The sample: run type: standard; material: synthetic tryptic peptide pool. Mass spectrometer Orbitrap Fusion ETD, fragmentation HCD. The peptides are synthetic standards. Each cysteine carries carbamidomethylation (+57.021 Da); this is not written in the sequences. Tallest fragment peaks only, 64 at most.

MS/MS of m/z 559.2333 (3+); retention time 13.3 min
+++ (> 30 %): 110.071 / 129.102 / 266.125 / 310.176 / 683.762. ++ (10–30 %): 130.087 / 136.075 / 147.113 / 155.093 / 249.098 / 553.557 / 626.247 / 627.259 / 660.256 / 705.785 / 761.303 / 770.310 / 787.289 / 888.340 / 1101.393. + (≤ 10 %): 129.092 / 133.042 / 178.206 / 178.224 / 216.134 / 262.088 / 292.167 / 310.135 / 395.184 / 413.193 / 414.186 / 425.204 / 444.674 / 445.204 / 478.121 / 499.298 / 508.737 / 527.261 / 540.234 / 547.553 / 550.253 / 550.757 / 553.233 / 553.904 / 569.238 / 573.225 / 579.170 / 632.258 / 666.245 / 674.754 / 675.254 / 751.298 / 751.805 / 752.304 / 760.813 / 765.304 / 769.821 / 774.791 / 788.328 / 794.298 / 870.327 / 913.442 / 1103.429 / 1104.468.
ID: HQFCSKTCSDDYK
Confidence: high, 99%
Elemental formula: C69H102N20O25S2
Monoisotopic mass: 1674.6766 Da
Mass error: +0.9 ppm
Backbone bonds with an ion: 12 of 12
Precursor neutral mass: 1674.678 Da
Order not fixed by the main ion series: none
Explained peaks: [(110.071, "H immonium"), (129.102, "y1-H2O"), (130.087, "y1-NH3"), (133.042, "C(cam) immonium"), (136.075, "Y immonium"), (147.113, "y1"), (216.134, "int. SK"), (249.098, "b2-NH3"), (262.088, "int. TC"), (266.125, "b2"), (292.167, "y2-H2O"), (310.176, "y2"), (395.184, "b3-H2O"), (413.193, "b3"), (425.204, "y3"), (444.674, "y7++"), (445.204, "b7++"), (478.121, "int. CSDD"), (540.234, "y4"), (553.233, "precursor-H2O+++"), (553.557, "precursor-NH3+++"), (573.225, "b4"), (626.247, "b10++"), (627.259, "y5"), (632.258, "y10++"), (660.256, "b5"), (674.754, "b11-H2O++"), (675.254, "b11-NH3++"), (683.762, "b11++"), (705.785, "y11++"), (760.813, "y12-H2O++"), (761.303, "y12-NH3++"), (765.304, "b12++"), (769.821, "y12++"), (770.310, "y12++ 13C"), (787.289, "y6"), (870.327, "y7-H2O"), (888.340, "y7")]